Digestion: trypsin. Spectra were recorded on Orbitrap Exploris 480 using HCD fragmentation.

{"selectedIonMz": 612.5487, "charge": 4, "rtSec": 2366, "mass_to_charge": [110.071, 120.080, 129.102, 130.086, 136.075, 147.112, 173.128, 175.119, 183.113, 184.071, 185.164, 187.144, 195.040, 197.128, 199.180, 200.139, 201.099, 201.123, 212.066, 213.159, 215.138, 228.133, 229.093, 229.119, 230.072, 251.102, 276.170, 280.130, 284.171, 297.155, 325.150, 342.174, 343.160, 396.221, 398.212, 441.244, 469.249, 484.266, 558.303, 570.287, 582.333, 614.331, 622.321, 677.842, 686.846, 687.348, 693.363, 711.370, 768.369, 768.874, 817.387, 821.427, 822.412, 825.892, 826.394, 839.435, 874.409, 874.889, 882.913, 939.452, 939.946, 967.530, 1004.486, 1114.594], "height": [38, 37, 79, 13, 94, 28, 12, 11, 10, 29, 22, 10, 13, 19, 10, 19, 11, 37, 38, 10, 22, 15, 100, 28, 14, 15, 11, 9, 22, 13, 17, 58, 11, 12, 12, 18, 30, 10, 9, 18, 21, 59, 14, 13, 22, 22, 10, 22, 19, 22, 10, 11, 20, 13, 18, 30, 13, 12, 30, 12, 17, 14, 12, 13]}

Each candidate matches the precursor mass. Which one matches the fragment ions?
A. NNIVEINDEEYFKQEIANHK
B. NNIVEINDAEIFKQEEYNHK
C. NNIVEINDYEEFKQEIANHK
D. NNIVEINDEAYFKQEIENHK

Option C. The counts of b and y ions that match are 18 for A, 11 for B, 20 for C and 11 for D.

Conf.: 0.99
Fragment annotation: 147.112 y1, 284.171 y2, 398.212 y3, 469.249 y4, 582.333 y5, 711.370 y6, 839.435 y7, 967.530 y8, 484.266 y8(2+), 1114.594 y9, 622.321 y10(2+), 686.846 y11(2+), 768.369 y12(2+), 825.892 y13(2+), 882.913 y14(2+), 939.452 y15(2+), 229.093 b2, 342.174 b3, 441.244 b4, 570.287 b5, 129.102 y1-H2O, 130.086 y1-NH3, 693.363 y6-H2O, 821.427 y7-H2O, 822.412 y7-NH3, 677.842 y11-H2O(2+), 817.387 y13-NH3(2+), 212.066 b2-NH3, 325.150 b3-NH3, 201.099 a2, 185.164 internal IV-CO, 200.139 internal NI-CO, 201.123 internal VE-CO, 213.159 internal IV, 228.133 internal NI, 229.119 internal VE, 276.170 internal FK, 343.160 internal IND, 110.071 H immonium, 120.080 F immonium, 136.075 Y immonium, 687.348 y11(2+) M+1, 768.874 y12(2+) M+1, 826.394 y13(2+) M+1, 939.946 y15(2+) M+1